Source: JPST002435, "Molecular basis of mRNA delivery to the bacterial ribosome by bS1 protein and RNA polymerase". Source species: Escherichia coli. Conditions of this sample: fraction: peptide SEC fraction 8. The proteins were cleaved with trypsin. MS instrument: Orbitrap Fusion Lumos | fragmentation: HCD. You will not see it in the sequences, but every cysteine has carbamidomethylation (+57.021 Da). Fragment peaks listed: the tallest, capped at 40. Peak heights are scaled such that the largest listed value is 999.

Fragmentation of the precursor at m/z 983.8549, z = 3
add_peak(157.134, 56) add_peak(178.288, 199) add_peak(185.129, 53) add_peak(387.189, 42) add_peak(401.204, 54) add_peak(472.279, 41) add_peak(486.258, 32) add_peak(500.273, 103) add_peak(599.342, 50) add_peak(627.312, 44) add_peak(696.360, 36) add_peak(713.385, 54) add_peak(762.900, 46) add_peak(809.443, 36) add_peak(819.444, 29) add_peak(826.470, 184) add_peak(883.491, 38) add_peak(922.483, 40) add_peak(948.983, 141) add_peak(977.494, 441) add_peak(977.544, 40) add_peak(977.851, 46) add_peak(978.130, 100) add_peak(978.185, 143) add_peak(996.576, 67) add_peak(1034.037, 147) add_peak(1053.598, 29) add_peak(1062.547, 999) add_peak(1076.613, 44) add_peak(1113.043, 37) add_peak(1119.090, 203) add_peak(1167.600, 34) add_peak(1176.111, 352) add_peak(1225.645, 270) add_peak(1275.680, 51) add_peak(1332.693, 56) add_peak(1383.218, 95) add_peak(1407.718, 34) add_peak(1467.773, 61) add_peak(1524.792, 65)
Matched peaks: 1062.547: y20++ | 977.494: y18++ | 1176.111: y22++ | 1225.645: y23++ | 1119.090: y21++ | 826.470: b8 | 1034.037: y19++ | 978.185: p-NH3+++ | 948.983: y17++ | 500.273: b5 | 1383.218: y26++ | 996.576: b10 | 1524.792: y13 | 1467.773: y12 | 1332.693: y25++ | 157.134: a2 | 713.385: b7 | 401.204: b4 | 185.129: b2 | 599.342: b6 | 762.900: y13++ | 977.851: p-H2O+++ | 1076.613: y9 | 472.279: a5 | 922.483: y26+++ | 977.544: y8 | 883.491: b9 | 696.360: b7-NH3 | 809.443: b8-NH3 | 1167.600: y22-NH3++ | 1053.598: b11 | 819.444: y14++
Candidate peptides:
* AITDVVNIGIGGSDLGPYMVTEALRPYK [99%]
Modified residues: none
Formula: C132H213N33O41S
Calculated monoisotopic mass: 2948.5317 Da
Precursor error: +3.8 ppm
Explained intensity: 88%
Measured neutral mass: 2948.543 Da